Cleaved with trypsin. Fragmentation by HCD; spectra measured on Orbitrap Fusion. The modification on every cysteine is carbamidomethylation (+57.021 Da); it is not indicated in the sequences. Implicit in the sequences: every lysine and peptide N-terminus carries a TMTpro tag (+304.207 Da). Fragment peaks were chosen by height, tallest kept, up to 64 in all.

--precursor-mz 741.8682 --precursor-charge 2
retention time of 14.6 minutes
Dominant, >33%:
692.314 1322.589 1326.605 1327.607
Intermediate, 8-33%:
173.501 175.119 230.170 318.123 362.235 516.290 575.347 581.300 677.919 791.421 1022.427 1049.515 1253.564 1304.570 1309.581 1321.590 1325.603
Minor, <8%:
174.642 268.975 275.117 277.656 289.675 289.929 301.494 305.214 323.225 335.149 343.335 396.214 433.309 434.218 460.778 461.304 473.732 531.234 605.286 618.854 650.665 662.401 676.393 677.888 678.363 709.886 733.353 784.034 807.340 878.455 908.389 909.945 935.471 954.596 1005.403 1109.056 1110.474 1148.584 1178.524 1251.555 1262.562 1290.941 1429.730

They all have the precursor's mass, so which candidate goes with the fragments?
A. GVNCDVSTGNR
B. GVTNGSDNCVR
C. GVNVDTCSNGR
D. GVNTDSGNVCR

D. b and y ions matched: 6 for A, 9 for B, 6 for C and 17 for D.

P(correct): 99%
What each peak is: 175.119 (y(1)), 305.214 (intact tag), 318.123 (y(2)-NH3), 335.149 (y(2)), 362.235 (b(1)), 433.309 (a(2)), 434.218 (y(3)), 461.304 (b(2)), 531.234 (y(4)-NH3), 575.347 (b(3)), 605.286 (y(5)), 676.393 (b(4)), 692.314 (y(6)), 733.353 (p-NH3 2+), 791.421 (b(5)), 807.340 (y(7)), 878.455 (b(6)), 908.389 (y(8)), 935.471 (b(7)), 1005.403 (y(9)-NH3), 1022.427 (y(9)), 1049.515 (b(8)), 1148.584 (b(9))